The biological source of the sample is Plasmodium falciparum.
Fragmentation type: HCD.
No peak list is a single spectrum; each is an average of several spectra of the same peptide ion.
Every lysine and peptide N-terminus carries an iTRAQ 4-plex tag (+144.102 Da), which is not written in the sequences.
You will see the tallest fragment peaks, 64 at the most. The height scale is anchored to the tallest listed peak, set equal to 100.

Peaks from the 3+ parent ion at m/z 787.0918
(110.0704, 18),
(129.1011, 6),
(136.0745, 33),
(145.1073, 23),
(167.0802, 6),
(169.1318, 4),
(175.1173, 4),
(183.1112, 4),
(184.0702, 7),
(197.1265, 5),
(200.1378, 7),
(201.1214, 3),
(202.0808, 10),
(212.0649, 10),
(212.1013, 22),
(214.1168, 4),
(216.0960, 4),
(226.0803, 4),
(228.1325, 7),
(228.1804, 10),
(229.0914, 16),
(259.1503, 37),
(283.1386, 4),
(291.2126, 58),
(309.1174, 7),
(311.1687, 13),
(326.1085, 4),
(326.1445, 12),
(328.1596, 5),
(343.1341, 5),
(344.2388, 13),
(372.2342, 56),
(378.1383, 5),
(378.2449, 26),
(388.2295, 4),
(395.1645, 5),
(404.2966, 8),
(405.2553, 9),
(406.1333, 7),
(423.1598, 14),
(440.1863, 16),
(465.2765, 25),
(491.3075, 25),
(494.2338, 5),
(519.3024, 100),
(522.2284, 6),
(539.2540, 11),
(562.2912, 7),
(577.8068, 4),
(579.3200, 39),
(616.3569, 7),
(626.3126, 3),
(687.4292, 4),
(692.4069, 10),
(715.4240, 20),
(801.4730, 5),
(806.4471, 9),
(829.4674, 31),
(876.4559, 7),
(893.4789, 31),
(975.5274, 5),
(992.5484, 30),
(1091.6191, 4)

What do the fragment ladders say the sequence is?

Precursor at m/z 787.0918 and 3+, hence neutral mass 2358.254 Da.

With water plus a proton (19.018) as the starting point, the y ladder from the C-terminus reads:
y1 291.2126: +272.1948 = K(+144.10)
y2 378.2449: +87.0323 = S
y3 465.2765: +87.0316 = S
y4 579.3200: +114.0435 = N
y5 692.4069: +113.0869 = L/I
y6 806.4471: +114.0402 = N
y7 893.4789: +87.0318 = S
y8 992.5484: +99.0695 = V
y9 1091.6191: +99.0707 = V
The gap from the last y ion to the whole peptide (MH+) is 1267.64, which corresponds to an unresolved gap

b series, N-terminal residue first, counted from a proton (1.007):
b1 259.1503: +258.1430 = N with the terminal +144.10
b2 372.2342: +113.0839 = L/I
b3 519.3024: +147.0682 = F
b4 616.3569: +97.0545 = P
b5 715.4240: +99.0671 = V
b6 829.4674: +114.0434 = N

The complement of y 1091.6191 lies 439.18 from b 829.4674: an unresolved gap

That gives NLFPVN{439.18}VVSNLNSSK; these steps do not settle the rest. L is written for L/I.

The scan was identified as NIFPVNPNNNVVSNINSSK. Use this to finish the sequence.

PNNN accounts for the 439.18 gap (calc. 439.182).
Calculated mass 2358.254 Da; observed 2358.254 Da.

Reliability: very strong
Fragment matches:
145.1073 cleaved tag
169.1318 PV-CO internal
184.0702 SN-H2O internal
197.1265 PV internal
200.1378 NI-CO internal
202.0808 SN internal
212.1013 NP internal
214.1168 VN internal
228.1325 NI internal
229.0914 NN internal
259.1503 b1
291.2126 y1
311.1687 PVN internal
326.1445 NPN internal
328.1596 NNV internal
343.1341 NNN internal
344.2388 a2
372.2342 b2
378.2449 y2
440.1863 NPNN internal
465.2765 y3
491.3075 a3
519.3024 b3
539.2540 PNNNV internal
562.2912 y4-NH3
579.3200 y4
616.3569 b4
687.4292 a5
692.4069 y5
715.4240 b5
801.4730 a6
806.4471 y6
829.4674 b6
876.4559 y7-NH3
893.4789 y7
975.5274 y8-NH3
992.5484 y8
1091.6191 y9